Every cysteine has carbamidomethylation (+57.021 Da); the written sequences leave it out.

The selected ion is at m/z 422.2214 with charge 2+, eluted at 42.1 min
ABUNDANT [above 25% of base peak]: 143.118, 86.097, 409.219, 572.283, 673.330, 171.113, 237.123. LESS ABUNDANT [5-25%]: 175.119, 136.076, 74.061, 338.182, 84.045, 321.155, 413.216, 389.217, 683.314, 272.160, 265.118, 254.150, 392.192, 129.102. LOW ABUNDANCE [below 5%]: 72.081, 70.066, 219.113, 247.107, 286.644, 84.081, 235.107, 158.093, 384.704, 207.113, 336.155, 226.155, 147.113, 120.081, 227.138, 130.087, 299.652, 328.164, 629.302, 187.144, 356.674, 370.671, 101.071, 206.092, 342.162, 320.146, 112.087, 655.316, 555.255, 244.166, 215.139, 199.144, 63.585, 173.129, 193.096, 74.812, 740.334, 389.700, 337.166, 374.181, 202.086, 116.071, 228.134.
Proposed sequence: GLTYAYR
Estimated confidence: 99%
Modifications: none
Precursor mass error: -0.5 ppm
Cleavages seen: 5 of 6
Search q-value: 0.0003
Organism: Segatella baroniae
Neutral mass: 842.428 Da
Ion assignments: 74.06 (immonium T); 86.10 (immonium L/I); 112.09 (immonium R-NH3); 136.08 (immonium Y); 143.12 (a2); 158.09 (y1-NH3); 171.11 (b2); 175.12 (y1); 187.14 (LT-CO internal); 207.11 (YA-CO internal); 215.14 (LT internal); 235.11 (YA internal); 237.12 (TY-CO internal); 244.17 (a3); 247.11 (TY-H2O internal); 254.15 (b3-H2O); 265.12 (TY internal); 272.16 (b3); 286.64 (y4++); 321.16 (y2-NH3); 328.16 (y5-H2O++); 336.16 (TYA internal); 337.17 (y5++); 338.18 (y2); 384.70 (y6-H2O++); 392.19 (y3-NH3); 409.22 (y3); 413.22 (parent-H2O++); 555.26 (y4-NH3); 572.28 (y4); 655.32 (y5-H2O); 673.33 (y5)

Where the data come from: The sample originates from Segatella baroniae B14. Prevotella bryantii B14 was grown anaerobically with or without monensin (ethanol vehicle control) and sampled over 72 h for label-free proteomics. The design compares monensin-treated and control cultures across time points, with triplicate cultures. Conditions of this sample: strain: B14; material: cells; medium: M2-B. The enzyme used for digestion was trypsin. These are HCD spectra acquired on Q Exactive HF.